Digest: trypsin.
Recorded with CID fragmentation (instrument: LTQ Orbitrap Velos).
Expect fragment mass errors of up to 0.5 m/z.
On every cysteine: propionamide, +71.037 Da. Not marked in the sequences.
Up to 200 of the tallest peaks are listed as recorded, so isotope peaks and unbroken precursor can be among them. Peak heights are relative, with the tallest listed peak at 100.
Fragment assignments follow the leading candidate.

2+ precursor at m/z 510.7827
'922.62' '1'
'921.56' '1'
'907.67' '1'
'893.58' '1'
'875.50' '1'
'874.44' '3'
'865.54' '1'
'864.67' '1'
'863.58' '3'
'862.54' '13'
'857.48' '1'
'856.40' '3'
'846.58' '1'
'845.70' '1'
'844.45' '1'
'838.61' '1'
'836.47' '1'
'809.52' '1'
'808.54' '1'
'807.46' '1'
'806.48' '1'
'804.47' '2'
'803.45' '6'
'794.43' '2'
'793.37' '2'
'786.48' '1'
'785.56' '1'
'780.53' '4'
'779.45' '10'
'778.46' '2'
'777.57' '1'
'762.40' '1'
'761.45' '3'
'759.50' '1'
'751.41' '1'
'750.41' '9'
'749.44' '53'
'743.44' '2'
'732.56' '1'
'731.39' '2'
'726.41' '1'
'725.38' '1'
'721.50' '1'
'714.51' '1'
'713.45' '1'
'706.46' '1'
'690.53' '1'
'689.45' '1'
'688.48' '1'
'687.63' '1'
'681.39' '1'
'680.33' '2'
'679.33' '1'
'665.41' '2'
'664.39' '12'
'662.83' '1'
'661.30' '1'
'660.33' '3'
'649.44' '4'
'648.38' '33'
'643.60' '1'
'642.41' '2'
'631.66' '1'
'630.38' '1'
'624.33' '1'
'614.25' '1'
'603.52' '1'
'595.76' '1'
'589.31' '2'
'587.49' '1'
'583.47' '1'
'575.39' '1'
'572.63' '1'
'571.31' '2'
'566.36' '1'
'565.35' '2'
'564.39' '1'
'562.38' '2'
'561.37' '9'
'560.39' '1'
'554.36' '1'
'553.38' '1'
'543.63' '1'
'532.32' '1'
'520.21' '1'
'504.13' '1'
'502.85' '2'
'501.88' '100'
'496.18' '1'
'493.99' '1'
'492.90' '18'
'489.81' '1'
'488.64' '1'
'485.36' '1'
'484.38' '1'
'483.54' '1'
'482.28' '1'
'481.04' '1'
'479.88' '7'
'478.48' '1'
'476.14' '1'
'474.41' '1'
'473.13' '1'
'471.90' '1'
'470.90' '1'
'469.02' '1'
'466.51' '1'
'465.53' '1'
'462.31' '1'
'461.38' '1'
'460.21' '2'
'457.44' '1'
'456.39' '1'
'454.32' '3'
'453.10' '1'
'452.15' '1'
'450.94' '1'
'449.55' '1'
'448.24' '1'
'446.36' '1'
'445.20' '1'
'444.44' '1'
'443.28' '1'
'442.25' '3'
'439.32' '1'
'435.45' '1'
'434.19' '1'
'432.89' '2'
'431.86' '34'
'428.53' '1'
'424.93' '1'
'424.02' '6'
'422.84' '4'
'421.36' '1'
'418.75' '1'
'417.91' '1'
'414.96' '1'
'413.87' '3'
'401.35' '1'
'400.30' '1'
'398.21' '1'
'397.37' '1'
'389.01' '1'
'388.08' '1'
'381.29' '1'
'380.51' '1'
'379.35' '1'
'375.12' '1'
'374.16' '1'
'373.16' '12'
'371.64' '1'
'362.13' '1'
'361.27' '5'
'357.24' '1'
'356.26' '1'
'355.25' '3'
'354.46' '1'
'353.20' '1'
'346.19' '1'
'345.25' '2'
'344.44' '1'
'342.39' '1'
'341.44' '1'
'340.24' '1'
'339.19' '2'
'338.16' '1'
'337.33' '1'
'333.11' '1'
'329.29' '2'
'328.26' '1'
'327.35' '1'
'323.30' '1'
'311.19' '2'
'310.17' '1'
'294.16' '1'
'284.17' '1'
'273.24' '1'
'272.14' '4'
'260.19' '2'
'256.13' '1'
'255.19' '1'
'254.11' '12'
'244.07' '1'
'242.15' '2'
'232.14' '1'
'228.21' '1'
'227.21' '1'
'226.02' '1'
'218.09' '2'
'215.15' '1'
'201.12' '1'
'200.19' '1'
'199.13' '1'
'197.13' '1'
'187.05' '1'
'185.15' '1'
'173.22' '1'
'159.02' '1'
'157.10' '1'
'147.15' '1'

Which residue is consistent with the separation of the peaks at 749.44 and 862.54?
The peaks are 113.10 apart, matching leucine or isoleucine (L/I) with residue mass 113.08.

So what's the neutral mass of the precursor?
The calculation (m/z − 1.00728) × 2 returns 1019.551 Da.

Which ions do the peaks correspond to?
361.27 (y3); 561.37 (y5); 648.38 (y6); 749.44 (y7); 862.54 (y8); 431.86 (y8^2); 272.14 (b3); 373.16 (b4); 460.21 (b5); 660.33 (b7); 761.45 (b8); 874.44 (b9); 242.15 (y2-18); 731.39 (y7-18); 254.11 (b3-18); 355.25 (b4-18); 442.25 (b5-18); 642.41 (b7-18); 856.40 (b9-18); 501.88 (precursor-18^2); 356.26 (b4-18 M+1); 362.13 (y3 M+1); 374.16 (b4 M+1); 443.28 (b5-18 M+1); 461.38 (b5 M+1); 562.38 (y5 M+1); 643.60 (b7-18 M+1); 649.44 (y6 M+1); 661.30 (b7 M+1); 732.56 (y7-18 M+1); 750.41 (y7 M+1); 762.40 (b8 M+1); 857.48 (b9-18 M+1); 863.58 (y8 M+1); 875.50 (b9 M+1)

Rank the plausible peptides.
GTITSEATIK
Confidence: high
Competing matches: none found